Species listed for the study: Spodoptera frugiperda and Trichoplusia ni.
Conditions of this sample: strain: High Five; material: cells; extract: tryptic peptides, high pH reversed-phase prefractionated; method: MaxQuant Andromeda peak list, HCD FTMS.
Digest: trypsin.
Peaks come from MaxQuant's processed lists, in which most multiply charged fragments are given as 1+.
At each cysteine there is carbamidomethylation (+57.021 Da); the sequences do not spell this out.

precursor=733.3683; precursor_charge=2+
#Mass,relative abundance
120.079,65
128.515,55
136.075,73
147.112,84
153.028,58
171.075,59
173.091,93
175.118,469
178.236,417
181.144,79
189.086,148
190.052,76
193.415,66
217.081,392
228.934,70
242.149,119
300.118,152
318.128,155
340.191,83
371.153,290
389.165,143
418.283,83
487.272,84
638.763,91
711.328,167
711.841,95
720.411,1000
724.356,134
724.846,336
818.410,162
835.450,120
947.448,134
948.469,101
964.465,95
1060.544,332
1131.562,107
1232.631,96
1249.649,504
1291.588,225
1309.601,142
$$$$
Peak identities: 120.079 F immonium | 173.091 int(TA) | 175.118 y(1) | 189.086 a(2) | 217.081 b(2) | 300.118 b(3)-H2O | 318.128 b(3) | 371.153 b(4)-H2O | 389.165 b(4) | 720.411 y(5) | 724.356 p-H2O^2 | 724.846 p-NH3^2 | 818.410 y(6)-NH3 | 947.448 y(7)-NH3 | 1060.544 y(8)-NH3 | 1131.562 y(9)-NH3 | 1232.631 y(10)-NH3 | 1249.649 y(10)
Potential peptides:
1. SETALEDEFIRR	0.99
Modified residues: none | Formula: C62H100N18O23 | Calculated mass: 1464.7209 Da | Precursor error: +0.8 ppm | Source protein: 28S ribosomal protein S24, mitochondrial (LOC113496427, A0A7E5VT41) | Residues: 86-97 | Taxon: Trichoplusia ni | Residues whose order the peaks leave open: S1-E2, L5-D7, E8-R11